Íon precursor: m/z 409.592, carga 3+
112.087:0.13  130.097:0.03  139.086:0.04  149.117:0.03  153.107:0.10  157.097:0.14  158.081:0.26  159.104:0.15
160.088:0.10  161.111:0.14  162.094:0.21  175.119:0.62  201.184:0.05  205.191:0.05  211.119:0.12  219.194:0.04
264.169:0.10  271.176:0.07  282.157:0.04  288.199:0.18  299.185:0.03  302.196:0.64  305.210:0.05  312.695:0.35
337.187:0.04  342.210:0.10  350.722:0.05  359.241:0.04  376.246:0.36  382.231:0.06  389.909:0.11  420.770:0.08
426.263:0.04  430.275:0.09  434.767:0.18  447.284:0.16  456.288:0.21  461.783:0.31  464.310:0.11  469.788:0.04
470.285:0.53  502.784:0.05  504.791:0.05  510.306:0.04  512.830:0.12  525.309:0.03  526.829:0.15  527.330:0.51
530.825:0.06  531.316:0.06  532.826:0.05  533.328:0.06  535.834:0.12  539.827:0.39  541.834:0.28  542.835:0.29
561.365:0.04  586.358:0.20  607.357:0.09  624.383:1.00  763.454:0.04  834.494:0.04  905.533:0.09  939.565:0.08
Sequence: [+304.2054]-AARPPAALR, firm
Formula: C47[13C]7H95N18[15N]O13
Monoisotopic mass: 1225.7562 Da
Intensity explained: 59%
Stretches of unproven order: none
Fragment assignments:
y1 175.119
y2 288.199
y3 359.241
y4 430.275
y5 527.330
y5^2+ 264.169
y6 624.383
y6^2+ 312.695
y8^2+ 426.263
b1 376.246
b2 447.284
b3^2+ 302.196
b4^2+ 350.722
b6^2+ 434.767
b7 939.565
b7^2+ 470.285
b8^2+ 526.829
y2-17 271.176
y3-17 342.210
y5-17 510.306
y6-17 607.357
y7-17 763.454
y7-17^2+ 382.231
y8-17 834.494
b3-17 586.358
int(PPAA) 337.187
Imm-R-17 112.087
tag ion 305.210

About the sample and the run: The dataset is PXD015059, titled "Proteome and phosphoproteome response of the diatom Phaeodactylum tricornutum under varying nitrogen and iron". Sample origin: Phaeodactylum tricornutum. Recorded for this sample: material: cells. The proteins underwent trypsin digestion. Run on LTQ Orbitrap Velos.